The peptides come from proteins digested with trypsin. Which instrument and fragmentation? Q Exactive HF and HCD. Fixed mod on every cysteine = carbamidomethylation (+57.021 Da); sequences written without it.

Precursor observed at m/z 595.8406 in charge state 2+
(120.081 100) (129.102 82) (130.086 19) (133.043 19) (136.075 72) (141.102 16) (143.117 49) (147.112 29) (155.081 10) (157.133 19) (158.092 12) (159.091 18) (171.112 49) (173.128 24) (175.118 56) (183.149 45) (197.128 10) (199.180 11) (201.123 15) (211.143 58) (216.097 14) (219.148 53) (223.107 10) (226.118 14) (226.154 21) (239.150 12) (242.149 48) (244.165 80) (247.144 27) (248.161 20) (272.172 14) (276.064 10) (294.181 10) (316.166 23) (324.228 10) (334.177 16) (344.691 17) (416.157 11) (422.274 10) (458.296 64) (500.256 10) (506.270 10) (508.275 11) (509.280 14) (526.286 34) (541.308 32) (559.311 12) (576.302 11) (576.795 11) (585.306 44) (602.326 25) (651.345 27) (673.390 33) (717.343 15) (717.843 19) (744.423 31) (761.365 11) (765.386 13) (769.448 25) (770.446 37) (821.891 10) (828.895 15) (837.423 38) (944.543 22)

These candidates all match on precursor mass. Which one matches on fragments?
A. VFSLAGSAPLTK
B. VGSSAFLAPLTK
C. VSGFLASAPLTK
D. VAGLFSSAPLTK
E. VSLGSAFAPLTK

A
Ion matches (b and y): 8 for A, 3 for B, 3 for C, 4 for D and 3 for E.

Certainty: firm, 99%
Peaks accounted for:
- 120.081: F immonium
- 129.102: y1-H2O
- 458.296: y4
- 219.148: a2
- 242.149: LAG internal
- 673.390: y7
- 744.423: y8
- 147.112: y1
- 247.144: b2
- 316.166: b3-H2O
- 944.543: y10
- 248.161: y2
- 130.086: y1-NH3
- 334.177: b3
- 216.097: AGS internal